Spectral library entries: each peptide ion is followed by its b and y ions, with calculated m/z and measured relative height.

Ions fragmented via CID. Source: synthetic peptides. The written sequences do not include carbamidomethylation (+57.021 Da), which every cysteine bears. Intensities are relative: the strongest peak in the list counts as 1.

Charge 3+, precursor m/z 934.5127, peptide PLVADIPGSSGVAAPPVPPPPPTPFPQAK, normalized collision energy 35
443.261/0.01 y(4)
491.771/0.05 y(9)++
496.277/0.01 b(5)
540.298/0.16 y(10)++
588.824/0.05 y(11)++
609.361/0.10 b(6)
637.351/1.00 y(12)++
687.382/0.02 y(6)
706.413/0.02 b(7)
735.411/0.01 y(14)++
763.435/0.02 b(8)
783.938/0.89 y(15)++
788.430/0.02 y(7)
819.456/0.06 y(16)++
850.467/0.04 b(9)
854.975/0.04 y(17)++
885.483/0.04 y(8)
976.536/0.02 y(20)++
982.536/0.04 y(9)
1079.588/0.05 y(10)
1093.589/0.03 b(12)
1097.089/0.08 y(23)++
1153.631/0.02 y(24)++
1164.626/0.04 b(13)
1176.641/0.05 y(11)
1211.144/0.01 y(25)++
1235.663/0.51 b(14)
1273.694/0.31 y(12)
1528.837/0.35 b(17)
1625.890/0.01 b(18)

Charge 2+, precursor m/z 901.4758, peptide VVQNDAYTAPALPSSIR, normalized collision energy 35
556.273/0.02 b(5)
559.320/0.57 y(5)
627.310/0.03 b(6)
672.404/0.07 y(6)
743.441/0.01 y(7)
790.373/0.06 b(7)
802.407/0.07 y(15)++
840.494/1.00 y(8)
891.421/0.03 b(8)
911.531/0.24 y(9)
962.458/0.33 b(9)
1012.579/0.28 y(10)
1130.548/0.03 b(11)
1175.642/0.13 y(11)
1243.632/0.27 b(12)
1246.679/0.05 y(12)
1361.706/0.02 y(13)
1475.749/0.02 y(14)

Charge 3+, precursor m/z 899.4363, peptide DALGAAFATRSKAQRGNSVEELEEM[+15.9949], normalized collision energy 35
295.096/0.03 y(2)
300.155/0.01 b(3)
357.177/0.02 b(4)
424.138/0.02 y(3)
428.214/0.02 b(5)
499.251/0.02 b(6)
537.222/0.04 y(4)
595.320/0.03 b(12)++
630.838/0.02 b(13)++
646.320/0.02 b(7)
666.265/0.03 y(5)
694.868/0.02 b(14)++
717.357/0.01 b(8)
754.338/0.02 y(13)++
772.918/0.08 b(15)++
795.308/0.07 y(6)
801.429/0.15 b(16)++
818.404/0.03 b(9)
858.450/0.06 b(17)++
861.902/0.16 y(15)++
939.952/0.02 y(16)++
951.501/0.24 b(19)++
974.505/0.03 b(10)
981.408/0.03 y(8)
990.476/0.06 y(17)++
1016.022/0.34 b(20)++
1025.995/0.10 y(18)++
1061.537/0.01 b(11)
1080.543/0.53 b(21)++
1095.451/0.01 y(9)
1099.529/0.20 y(19)++
1135.047/0.25 y(20)++
1137.085/0.67 b(22)++
1152.473/0.02 y(10)
1170.566/0.10 y(21)++
1189.632/0.05 b(12)
1199.077/0.38 y(22)++
1201.607/1.00 b(23)++
1255.619/0.05 y(23)++
1266.128/0.71 b(24)++
1507.669/0.02 y(13)

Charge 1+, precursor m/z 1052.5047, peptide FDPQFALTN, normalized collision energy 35
488.214/0.02 b(4)
565.298/0.04 y(5)
635.282/0.15 b(5)
706.320/0.31 b(6)
790.409/0.41 y(7)
819.404/1.00 b(7)
920.451/0.84 b(8)

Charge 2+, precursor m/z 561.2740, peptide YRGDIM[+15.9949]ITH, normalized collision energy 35
257.124/0.29 y(2)
259.126/0.01 y(4)++
303.156/0.07 b(5)++
315.668/0.01 y(5)++
320.172/0.06 b(2)
370.208/0.11 y(3)
377.193/0.08 b(3)
401.692/0.02 y(7)++
433.215/0.02 b(7)++
479.742/0.66 y(8)++
483.739/0.28 b(8)++
492.220/0.40 b(4)
517.244/0.12 y(4)
605.304/0.09 b(5)
630.328/0.27 y(5)
752.340/0.27 b(6)
802.376/0.15 y(7)
865.424/0.52 b(7)
958.477/0.04 y(8)
966.471/1.00 b(8)